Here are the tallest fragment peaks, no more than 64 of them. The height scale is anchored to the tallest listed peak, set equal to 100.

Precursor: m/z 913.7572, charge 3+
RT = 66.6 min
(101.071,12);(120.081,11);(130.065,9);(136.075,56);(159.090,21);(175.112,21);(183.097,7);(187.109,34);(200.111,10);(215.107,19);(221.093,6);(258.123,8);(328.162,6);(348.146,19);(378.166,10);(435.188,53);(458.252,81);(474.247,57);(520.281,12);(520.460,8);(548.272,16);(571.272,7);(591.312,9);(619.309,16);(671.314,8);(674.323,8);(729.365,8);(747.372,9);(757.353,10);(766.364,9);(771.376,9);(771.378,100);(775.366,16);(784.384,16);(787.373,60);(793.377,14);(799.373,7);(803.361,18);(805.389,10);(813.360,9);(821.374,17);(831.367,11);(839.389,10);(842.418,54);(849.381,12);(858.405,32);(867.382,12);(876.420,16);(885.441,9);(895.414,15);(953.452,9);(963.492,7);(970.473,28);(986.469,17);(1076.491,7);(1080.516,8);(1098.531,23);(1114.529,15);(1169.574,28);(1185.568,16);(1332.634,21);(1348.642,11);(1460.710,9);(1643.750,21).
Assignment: none found

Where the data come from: Digestion was done with trypsin.